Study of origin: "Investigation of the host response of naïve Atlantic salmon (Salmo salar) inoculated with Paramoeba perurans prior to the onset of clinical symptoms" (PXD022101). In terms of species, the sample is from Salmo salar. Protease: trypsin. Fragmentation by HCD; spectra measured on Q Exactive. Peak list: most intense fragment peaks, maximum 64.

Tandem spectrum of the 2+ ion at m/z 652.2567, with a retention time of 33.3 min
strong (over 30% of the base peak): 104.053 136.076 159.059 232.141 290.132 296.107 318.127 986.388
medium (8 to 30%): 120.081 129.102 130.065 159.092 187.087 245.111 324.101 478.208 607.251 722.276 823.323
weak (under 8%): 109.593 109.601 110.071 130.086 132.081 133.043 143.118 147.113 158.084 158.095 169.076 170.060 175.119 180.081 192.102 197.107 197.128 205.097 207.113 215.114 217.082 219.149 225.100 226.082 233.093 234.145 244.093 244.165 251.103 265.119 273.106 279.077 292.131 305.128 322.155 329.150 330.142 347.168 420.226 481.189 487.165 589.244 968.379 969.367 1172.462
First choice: MWYTDEMDGR (0.99)
Modified residues: none; Molecular formula: C55H78N14O19S2; Precursor mass error: -1.6 ppm; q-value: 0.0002; Residues whose order the peaks leave open: none
Interpreted peaks:
104.053  immonium M
136.076  immonium Y
158.095  y1-NH3
159.092  immonium W
175.119  y1
215.114  y2-NH3
217.082  internal TD
232.141  y2
265.119  internal YT
290.132  a2
318.127  b2
330.142  y3-NH3
347.168  y3
478.208  y4
481.189  b3
589.244  y5-H2O
607.251  y5
722.276  y6
823.323  y7
968.379  y8-H2O
969.367  y8-NH3
986.388  y8
1172.462  y9